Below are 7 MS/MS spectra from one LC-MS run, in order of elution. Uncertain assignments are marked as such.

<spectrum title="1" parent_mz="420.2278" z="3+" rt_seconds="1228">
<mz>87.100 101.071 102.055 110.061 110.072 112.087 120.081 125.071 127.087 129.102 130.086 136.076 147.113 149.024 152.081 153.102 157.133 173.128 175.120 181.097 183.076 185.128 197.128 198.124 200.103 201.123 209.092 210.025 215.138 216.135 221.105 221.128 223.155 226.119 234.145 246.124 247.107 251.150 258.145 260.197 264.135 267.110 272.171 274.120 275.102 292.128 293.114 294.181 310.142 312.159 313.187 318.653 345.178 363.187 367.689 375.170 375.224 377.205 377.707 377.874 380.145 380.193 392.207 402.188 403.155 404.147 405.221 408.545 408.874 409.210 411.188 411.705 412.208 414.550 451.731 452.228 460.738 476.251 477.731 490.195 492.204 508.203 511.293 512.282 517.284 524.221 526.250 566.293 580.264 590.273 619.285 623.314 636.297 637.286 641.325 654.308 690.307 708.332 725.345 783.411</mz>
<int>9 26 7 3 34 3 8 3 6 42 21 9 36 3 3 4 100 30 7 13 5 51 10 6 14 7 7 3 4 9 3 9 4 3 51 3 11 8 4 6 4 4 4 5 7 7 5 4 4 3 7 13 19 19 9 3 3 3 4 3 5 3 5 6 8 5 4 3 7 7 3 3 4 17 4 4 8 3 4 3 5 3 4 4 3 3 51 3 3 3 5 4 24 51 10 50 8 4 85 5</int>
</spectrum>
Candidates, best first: unknown

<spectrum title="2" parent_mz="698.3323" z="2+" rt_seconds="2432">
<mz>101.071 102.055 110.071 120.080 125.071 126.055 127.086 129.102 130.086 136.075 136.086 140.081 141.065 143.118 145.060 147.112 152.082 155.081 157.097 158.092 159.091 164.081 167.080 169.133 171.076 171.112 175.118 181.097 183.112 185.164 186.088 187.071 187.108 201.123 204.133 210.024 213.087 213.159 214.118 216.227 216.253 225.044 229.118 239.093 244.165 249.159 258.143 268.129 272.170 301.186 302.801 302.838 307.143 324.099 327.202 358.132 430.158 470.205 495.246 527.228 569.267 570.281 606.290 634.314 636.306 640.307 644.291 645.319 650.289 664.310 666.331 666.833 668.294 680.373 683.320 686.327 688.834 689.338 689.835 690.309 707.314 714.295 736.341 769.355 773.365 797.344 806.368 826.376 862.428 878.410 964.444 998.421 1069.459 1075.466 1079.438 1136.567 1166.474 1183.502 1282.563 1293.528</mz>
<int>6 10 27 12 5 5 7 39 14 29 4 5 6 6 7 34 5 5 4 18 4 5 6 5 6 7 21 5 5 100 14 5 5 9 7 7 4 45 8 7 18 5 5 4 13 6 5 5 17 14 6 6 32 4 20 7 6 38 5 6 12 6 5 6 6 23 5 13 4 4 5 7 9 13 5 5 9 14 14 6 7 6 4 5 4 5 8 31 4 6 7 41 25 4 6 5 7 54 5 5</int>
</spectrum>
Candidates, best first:
  LVNAD(cam)GEAVYC(cam)K: 0.75
  something unlisted: 0.25
Fragment ions:
102.055	Imm-E
129.102	y_1-H2O
130.086	y_1-NH3
136.075	Imm-Y
143.118	AV-CO internal
147.112	y_1
158.092	NA-CO internal
171.112	AV internal
185.164	a_2
186.088	NA internal
187.071	GE internal
213.159	b_2
214.118	VN internal
307.143	y_2
324.099	YC(cam) internal
327.202	b_3
358.132	NAD(cam) internal
430.158	AD(cam)GE internal
470.205	y_3
570.281	b_5
640.307	y_5
769.355	y_6
826.376	y_7
998.421	y_8
1069.459	y_9
1166.474	y_10-NH3
1183.502	y_10
1282.563	y_11

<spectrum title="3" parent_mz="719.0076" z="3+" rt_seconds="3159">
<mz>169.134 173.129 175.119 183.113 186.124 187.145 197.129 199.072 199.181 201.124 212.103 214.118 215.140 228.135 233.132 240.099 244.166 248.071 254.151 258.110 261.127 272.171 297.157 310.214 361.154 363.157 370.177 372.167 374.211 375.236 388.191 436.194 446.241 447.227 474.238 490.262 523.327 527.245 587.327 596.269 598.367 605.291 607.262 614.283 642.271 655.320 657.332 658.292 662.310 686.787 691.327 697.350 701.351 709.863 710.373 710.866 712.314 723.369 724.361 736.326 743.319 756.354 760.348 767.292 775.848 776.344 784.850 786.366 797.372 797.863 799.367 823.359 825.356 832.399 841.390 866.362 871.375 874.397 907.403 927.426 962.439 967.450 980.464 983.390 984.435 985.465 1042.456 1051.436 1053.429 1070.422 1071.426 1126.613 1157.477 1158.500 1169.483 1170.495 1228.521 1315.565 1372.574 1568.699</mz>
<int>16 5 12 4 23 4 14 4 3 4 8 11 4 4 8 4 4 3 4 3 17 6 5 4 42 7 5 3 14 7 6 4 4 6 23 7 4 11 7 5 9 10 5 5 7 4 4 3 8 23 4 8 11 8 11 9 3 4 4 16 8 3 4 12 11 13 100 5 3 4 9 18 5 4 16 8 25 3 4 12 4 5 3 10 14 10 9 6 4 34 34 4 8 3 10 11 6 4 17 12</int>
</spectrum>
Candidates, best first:
  NVM(ox)LLPVGSADDGAHSQNE(cam)K: 0.55
  NVM(ox)LLPVGSADDGAH(cam)SQNEK: 0.15
  NVM(ox)LLPVGSADDGAHSQNEK(cam): 0.05
  something unlisted: 0.25
Too few site-determining ions to place the modification firmly.
Fragment ions (best match):
169.134	PV-CO internal
186.124	a_2
197.129	PV internal
214.118	b_2
233.132	M(ox)L-CO internal
254.151	PVG internal
261.127	M(ox)L internal
297.157	b_3-CH4SO
310.214	LPV internal
361.154	b_3
374.211	M(ox)LL internal
446.241	a_4
447.227	y_3
474.238	b_4
523.327	b_5-CH4SO
527.245	PVGSAD internal
587.327	b_5
658.292	y_12^2+
662.310	y_5
686.787	y_13^2+
736.326	y_14^2+
775.848	y_15-H2O^2+
776.344	y_15-NH3^2+
784.850	y_15^2+
799.367	y_6
832.399	y_16-H2O^2+
841.390	y_16^2+
927.426	y_8
962.439	y_18-H2O^2+
1042.456	y_9
1157.477	y_10
1228.521	y_11
1315.565	y_12
1372.574	y_13
1568.699	y_15

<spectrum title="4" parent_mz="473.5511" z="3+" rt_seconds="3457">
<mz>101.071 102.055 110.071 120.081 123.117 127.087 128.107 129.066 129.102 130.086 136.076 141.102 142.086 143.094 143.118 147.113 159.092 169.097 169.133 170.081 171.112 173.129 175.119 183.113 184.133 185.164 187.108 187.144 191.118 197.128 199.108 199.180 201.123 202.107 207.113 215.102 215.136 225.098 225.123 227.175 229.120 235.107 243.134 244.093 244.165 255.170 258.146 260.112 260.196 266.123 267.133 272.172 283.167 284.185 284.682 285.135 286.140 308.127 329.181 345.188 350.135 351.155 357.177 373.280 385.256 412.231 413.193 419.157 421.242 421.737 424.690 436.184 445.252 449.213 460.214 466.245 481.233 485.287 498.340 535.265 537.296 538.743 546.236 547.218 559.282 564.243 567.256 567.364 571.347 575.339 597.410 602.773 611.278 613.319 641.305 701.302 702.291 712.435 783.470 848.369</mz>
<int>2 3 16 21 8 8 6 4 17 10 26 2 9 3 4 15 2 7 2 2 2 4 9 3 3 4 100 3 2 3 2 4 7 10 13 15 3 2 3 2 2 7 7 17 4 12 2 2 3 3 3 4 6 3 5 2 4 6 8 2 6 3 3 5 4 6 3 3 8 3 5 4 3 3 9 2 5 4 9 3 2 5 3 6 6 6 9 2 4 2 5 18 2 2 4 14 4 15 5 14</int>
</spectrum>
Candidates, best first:
  DVAGDIFHQQ(deam)C(cam)K: 0.98
Elemental formula: C60H91N17O21S; Calculated monoisotopic mass: 1417.6296 Da; Precursor error: +1.3 ppm; Bond coverage: 9 of 11; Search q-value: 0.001
Fragment ions:
101.071	Imm-Q
110.071	Imm-H
120.081	Imm-F
129.066	AG internal
129.102	y_1-H2O
130.086	y_1-NH3
143.118	VA-CO internal
147.113	y_1
171.112	VA internal
187.108	a_2
201.123	DI-CO internal
215.102	b_2
229.120	DI internal
244.093	AGD internal
258.146	a_3
266.123	HQ internal
285.135	FH internal
286.140	b_3
351.155	y_5^2+
357.177	AGDI internal
413.193	FHQ internal
419.157	y_3-NH3
424.690	y_6^2+
436.184	y_3
481.233	y_7^2+
538.743	y_8^2+
546.236	y_4-H2O
547.218	y_4-NH3
564.243	y_4
567.256	y_9^2+
602.773	y_10^2+
701.302	y_5
848.369	y_6

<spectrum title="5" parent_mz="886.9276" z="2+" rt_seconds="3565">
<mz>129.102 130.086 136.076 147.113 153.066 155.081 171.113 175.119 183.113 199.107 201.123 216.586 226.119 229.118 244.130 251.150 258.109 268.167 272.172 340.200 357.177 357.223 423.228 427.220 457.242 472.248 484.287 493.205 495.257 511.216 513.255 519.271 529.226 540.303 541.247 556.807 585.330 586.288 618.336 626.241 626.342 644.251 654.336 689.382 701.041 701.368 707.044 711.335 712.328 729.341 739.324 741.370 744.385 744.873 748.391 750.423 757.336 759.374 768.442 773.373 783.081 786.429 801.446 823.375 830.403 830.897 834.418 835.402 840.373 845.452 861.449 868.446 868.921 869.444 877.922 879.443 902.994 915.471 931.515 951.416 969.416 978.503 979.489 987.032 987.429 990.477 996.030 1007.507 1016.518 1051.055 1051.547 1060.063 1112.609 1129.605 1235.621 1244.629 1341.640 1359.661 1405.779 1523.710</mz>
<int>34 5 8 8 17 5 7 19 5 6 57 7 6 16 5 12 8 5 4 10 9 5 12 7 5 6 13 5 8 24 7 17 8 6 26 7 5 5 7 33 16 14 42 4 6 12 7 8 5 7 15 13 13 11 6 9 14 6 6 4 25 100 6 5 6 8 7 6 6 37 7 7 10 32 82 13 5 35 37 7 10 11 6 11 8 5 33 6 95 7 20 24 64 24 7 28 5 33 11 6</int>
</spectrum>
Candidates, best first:
  (ac)-AGDKDDITEPAVC(cam)ALR: 0.85
  something unlisted: 0.15
Elemental formula: C73H121N21O28S; Calculated monoisotopic mass: 1771.8411 Da; Precursor error: -0.2 ppm; Bond coverage: 12 of 15; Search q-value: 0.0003
Fragment ions:
153.066	b_2-H2O
171.113	AV internal
175.119	y_1
201.123	DI-CO internal
229.118	DI internal
244.130	DK internal
258.109	a_3
268.167	PAV internal
511.216	b_5-H2O
519.271	y_4
529.226	b_5
618.336	y_5
626.241	b_6-H2O
644.251	b_6
689.382	y_6
729.341	a_7
739.324	b_7-H2O
744.385	y_13^2+
757.336	b_7
786.429	y_7
830.403	y_15^2+
830.897	y_15^2+ M+1
840.373	b_8-H2O
877.922	prec-H2O^2+
915.471	y_8
969.416	b_9-H2O
987.429	b_9
1016.518	y_9
1129.605	y_10
1244.629	y_11
1341.640	y_12-H2O
1359.661	y_12

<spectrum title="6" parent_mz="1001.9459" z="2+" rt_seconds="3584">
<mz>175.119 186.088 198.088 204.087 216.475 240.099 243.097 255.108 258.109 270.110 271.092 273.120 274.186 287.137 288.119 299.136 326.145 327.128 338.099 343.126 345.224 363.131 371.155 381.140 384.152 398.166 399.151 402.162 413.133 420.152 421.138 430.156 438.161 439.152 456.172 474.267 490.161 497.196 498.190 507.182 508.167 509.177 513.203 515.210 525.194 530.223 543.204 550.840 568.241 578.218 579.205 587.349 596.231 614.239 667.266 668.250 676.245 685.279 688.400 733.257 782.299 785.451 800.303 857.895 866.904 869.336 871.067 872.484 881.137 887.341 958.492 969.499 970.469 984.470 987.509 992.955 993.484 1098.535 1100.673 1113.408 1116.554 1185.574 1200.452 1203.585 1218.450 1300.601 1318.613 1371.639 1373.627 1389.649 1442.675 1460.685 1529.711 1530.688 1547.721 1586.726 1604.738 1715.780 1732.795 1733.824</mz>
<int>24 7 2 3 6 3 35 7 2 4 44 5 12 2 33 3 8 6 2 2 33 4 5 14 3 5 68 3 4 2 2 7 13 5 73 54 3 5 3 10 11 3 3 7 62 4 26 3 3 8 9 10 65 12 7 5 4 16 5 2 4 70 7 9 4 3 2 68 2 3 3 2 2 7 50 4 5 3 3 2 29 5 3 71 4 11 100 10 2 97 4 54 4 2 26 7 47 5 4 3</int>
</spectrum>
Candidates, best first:
  (+26)-DEQGSAADSEDSPTIEAVR: 0.85
  something unlisted: 0.15
Calculated monoisotopic mass: 2001.8763 Da; Precursor error: +0.5 ppm; Bond coverage: 17 of 18; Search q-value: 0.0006
Fragment ions:
175.119	y_1
186.088	QG internal
240.099	EQ-H2O internal
243.097	a_2
255.108	QGS-H2O internal
258.109	EQ internal
271.092	b_2
273.120	QGS internal
274.186	y_2
287.137	GSAA internal
345.224	y_3
371.155	a_3
381.140	b_3-H2O
399.151	b_3
402.162	EQGS internal
438.161	b_4-H2O
456.172	b_4
474.267	y_4
515.210	a_5
525.194	b_5-H2O
543.204	b_5
587.349	y_5
596.231	b_6-H2O
614.239	b_6
667.266	b_7-H2O
668.250	b_7-NH3
685.279	b_7
688.400	y_6
782.299	b_8-H2O
785.451	y_7
800.303	b_8
857.895	y_17-H2O^2+
866.904	y_17^2+
872.484	y_8
887.341	b_9
969.499	y_9-H2O
987.509	y_9
1098.535	y_10-H2O
1116.554	y_10
1185.574	y_11-H2O
1203.585	y_11
1300.601	y_12-H2O
1318.613	y_12
1371.639	y_13-H2O
1389.649	y_13
1442.675	y_14-H2O
1460.685	y_14
1529.711	y_15-H2O
1530.688	y_15-NH3
1547.721	y_15
1586.726	y_16-H2O
1604.738	y_16
1715.780	y_17-NH3
1732.795	y_17

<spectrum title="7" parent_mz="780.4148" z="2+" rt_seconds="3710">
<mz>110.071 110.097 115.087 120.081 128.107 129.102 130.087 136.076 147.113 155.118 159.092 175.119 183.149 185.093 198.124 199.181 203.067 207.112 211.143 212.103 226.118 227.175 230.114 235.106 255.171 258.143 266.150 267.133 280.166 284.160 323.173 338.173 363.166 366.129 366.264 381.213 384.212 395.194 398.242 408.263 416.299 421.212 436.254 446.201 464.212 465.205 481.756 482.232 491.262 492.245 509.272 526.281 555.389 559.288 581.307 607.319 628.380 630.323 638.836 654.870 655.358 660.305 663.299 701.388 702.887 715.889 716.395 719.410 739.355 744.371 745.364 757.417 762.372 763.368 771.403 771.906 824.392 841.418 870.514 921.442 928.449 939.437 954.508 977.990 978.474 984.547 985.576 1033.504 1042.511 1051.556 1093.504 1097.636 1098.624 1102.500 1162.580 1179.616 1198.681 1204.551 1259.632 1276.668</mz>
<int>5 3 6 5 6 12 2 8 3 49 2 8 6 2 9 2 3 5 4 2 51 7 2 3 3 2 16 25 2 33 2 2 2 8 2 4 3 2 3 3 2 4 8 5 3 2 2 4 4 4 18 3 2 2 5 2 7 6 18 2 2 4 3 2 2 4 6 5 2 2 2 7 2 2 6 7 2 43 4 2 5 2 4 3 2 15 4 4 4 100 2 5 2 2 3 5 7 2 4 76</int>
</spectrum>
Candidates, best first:
  (+26)-EKPQPIPYVYGSR: 0.85
  something unlisted: 0.15
Calculated monoisotopic mass: 1558.8144 Da; Precursor error: +0.4 ppm; Bond coverage: 10 of 12; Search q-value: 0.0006
Fragment ions:
136.076	Imm-Y
175.119	y_1
183.149	PI-CO internal
198.124	PQ-CO internal
211.143	PI internal
226.118	PQ internal
266.150	b_2-H2O
267.133	b_2-NH3
284.160	b_2
323.173	PQP internal
381.213	b_3
421.212	y_7^2+
436.254	PQPI internal
465.205	y_4-NH3
481.756	b_8-NH3^2+
482.232	y_4
491.262	b_4-H2O
492.245	b_4-NH3
509.272	b_4
526.281	y_9^2+
581.307	y_5
630.323	y_11-NH3^2+
638.836	y_11^2+
702.887	y_12^2+
719.410	b_6
744.371	y_6
771.403	prec-H2O^2+
771.906	prec-NH3^2+
824.392	y_7-NH3
841.418	y_7
954.508	y_8
1051.556	y_9
1162.580	y_10-NH3
1179.616	y_10
1259.632	y_11-NH3
1276.668	y_11

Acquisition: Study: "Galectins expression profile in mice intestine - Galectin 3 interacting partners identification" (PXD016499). The sample material stems from Mus musculus. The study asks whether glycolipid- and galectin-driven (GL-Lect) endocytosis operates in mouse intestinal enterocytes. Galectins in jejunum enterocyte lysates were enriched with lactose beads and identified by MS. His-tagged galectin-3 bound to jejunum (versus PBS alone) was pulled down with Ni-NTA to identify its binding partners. Recorded for this sample: strain: C57BL/6; material: jejunum enterocytes. Cleaved with trypsin. MS2 fragmentation method: HCD.